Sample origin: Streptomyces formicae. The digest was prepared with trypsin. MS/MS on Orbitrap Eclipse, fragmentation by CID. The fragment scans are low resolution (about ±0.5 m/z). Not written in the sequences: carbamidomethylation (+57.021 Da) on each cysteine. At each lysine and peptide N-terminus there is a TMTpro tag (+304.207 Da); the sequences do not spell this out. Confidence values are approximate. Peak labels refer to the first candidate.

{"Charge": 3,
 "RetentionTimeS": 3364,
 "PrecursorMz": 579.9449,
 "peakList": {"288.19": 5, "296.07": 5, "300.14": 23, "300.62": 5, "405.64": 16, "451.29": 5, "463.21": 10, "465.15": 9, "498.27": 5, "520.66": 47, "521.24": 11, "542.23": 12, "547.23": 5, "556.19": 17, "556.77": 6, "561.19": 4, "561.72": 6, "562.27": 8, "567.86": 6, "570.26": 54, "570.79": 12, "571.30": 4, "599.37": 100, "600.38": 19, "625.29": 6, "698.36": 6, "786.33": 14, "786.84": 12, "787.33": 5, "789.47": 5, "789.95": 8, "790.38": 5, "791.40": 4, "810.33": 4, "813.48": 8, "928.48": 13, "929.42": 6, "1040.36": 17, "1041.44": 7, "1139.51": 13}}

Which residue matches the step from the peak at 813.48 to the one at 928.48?
The residue matching the gap of 115.00 is aspartate (D), residue mass 115.03.

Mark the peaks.
y5+ = 599.37, b7++ = 570.26, b6++ = 520.66, y5++ = 300.14, y5+ 13C = 600.38, b6+ = 1040.36, b4++ = 405.64, b7+ = 1139.51, y8+ = 928.48, b5++ = 463.21, b1+ or y8++ = 465.15, y7+ = 813.48, b6+ 13C = 1041.44, b2+ = 625.29, y8+ 13C = 929.42, y6+ = 698.36, y2+ = 288.19, b7-H2O++ = 561.19, b4+ = 810.33

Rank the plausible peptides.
{"CCGQDDVPVDLR": 0.99}